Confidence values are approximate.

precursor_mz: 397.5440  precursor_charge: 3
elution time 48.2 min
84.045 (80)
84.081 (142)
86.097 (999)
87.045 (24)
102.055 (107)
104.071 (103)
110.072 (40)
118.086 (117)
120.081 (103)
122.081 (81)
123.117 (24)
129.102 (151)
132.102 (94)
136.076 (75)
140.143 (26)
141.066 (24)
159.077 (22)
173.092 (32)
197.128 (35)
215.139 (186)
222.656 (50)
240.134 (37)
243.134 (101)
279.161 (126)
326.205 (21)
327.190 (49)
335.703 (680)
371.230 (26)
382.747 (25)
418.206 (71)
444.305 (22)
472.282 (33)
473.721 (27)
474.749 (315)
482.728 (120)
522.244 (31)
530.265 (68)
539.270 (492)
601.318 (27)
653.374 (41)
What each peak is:
- 132.102: y1
- 444.305: y3
- 222.656: y3++
- 335.703: y5++
- 474.749: y7++
- 539.270: y8++
- 243.134: b2
- 530.265: b8++
- 653.374: y5-NH3
- 327.190: y5-NH3++
- 215.139: a2
- 84.045: immonium E-H2O
- 86.097: immonium L/I
- 102.055: immonium E
- 136.076: immonium Y
Proposed sequence: IEYDPERRL - firm
Mods: none
Molecular formula: C52H83N15O17
Monoisotopic mass: 1189.6091 Da
Share of listed intensity explained: 70%
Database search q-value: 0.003
Protein match: H/ACA ribonucleoprotein complex subunit DKC1 (DKC1, O60832)
Protein's organism: Homo sapiens
Measured neutral mass: 1189.610 Da
Order not fixed by the main ion series: Y3-D4, P5-E6

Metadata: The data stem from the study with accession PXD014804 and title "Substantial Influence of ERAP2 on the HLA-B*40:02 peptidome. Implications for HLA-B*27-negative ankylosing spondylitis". Sample: Homo sapiens. The workflow contained no protease digestion step. The mass spectrometer used was Q Exactive, with HCD as the fragmentation method.